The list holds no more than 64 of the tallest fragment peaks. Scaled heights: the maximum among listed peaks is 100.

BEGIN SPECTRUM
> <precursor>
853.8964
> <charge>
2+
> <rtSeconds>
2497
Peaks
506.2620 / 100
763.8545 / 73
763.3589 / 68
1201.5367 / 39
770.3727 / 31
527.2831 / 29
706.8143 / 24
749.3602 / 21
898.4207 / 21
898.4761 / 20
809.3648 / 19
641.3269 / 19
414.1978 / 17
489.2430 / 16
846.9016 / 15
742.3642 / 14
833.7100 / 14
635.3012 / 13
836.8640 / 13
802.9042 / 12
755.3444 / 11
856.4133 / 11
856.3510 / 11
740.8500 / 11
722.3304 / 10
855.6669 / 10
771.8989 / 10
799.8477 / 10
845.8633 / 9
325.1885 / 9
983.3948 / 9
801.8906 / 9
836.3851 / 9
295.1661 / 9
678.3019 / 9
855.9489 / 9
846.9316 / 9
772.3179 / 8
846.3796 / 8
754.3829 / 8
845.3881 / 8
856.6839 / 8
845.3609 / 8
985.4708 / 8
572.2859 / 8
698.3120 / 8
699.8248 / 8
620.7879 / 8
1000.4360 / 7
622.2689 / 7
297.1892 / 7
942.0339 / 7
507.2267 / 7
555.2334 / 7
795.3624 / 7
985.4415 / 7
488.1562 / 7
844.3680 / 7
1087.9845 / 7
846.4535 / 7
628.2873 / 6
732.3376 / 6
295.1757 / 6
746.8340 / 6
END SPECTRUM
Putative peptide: AVDQLNEQSSEPNIY - confident, 99%
Mods: none
Calculated monoisotopic mass: 1705.7795 Da
Precursor mass error: -0.7 ppm
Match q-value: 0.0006
From protein: Cathelicidin-1 (CATHL1, P22226)
Measured neutral mass: 1705.778 Da
Peptide ends: one end was not made by the enzyme
Fragment matches: 295.1661 y2; 325.1885 internal PNI; 414.1978 b4; 489.2430 y4-NH3; 506.2620 y4; 527.2831 b5; 635.3012 y5; 641.3269 b6; 722.3304 y6; 770.3727 b7; 809.3648 y7; 845.3881 parent-NH3^2; 898.4207 b8; 985.4708 b9; 1201.5367 b11

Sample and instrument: Species of origin: Bos taurus. Sample conditions: material: feces; setting: rewilded free-ranging herd, forest and coastal foraging; extract: microbial cell protein, in-gel tryptic digest. The sample was digested using trypsin. Data acquired on timsTOF Pro.